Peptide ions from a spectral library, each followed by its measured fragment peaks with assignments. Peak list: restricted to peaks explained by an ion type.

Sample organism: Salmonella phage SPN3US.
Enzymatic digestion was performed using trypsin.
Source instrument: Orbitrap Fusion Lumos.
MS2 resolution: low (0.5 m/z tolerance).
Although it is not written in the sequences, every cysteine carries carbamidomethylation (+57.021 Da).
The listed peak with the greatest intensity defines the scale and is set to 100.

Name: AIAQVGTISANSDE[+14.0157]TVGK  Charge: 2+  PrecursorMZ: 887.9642
129.1 -- 31.9 y_1-H2O
147.2 -- 18.8 y_1
157.1 -- 90.0 a_2
185.1 -- 100.0 b_2
204.2 -- 38.6 y_2
228.2 -- 19.5 a_3
256.2 -- 44.6 b_3
303.3 -- 20.2 y_3
384.1 -- 75.7 b_4
404.3 -- 30.4 y_4
455.3 -- 19.8 a_5
483.3 -- 23.4 b_5
547.3 -- 32.1 y_5
623.4 -- 19.2 b_7-H2O
749.3 -- 22.2 y_7
863.4 -- 25.4 y_8
879.1 -- 23.4 precursor-H2O++
934.4 -- 33.6 y_9
1021.4 -- 83.6 y_10
1134.5 -- 24.4 y_11
1292.6 -- 44.5 y_13
Confidence in the match: strong, 90%